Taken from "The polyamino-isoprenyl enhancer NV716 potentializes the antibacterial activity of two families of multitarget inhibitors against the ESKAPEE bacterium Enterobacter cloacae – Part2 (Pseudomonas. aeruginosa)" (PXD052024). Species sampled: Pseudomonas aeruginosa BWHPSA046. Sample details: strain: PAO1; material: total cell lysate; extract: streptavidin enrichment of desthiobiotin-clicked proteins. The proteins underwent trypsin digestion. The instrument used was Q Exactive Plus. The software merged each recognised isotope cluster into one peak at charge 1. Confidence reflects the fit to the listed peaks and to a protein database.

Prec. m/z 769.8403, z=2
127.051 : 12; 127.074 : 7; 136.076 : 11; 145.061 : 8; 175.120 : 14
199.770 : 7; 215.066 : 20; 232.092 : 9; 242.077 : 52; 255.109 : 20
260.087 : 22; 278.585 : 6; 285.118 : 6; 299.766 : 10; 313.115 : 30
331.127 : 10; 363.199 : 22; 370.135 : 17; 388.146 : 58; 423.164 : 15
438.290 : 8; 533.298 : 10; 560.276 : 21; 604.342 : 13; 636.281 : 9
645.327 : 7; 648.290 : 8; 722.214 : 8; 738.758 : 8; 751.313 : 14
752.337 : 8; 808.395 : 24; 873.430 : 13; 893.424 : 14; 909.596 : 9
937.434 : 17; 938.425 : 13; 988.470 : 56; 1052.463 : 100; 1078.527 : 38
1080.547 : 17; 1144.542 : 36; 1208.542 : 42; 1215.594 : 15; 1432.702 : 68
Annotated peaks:
1052.463 y10
388.146 b4
988.470 y10-64
242.077 b2-18
1208.542 y12
313.115 b3-18
808.395 y8
363.199 y3
260.087 b2
937.434 y9
370.135 b4-18
1215.594 y13-64
175.120 y1
604.342 y6
331.127 b3
533.298 y5
232.092 a2
145.061 a1
Interpretation: D(cam)SAGVDEGM(ox)AGLSTR
Certainty: toss-up
Alternatives: (cam)-DSAGVDEGM(ox)AGLSTR, long shot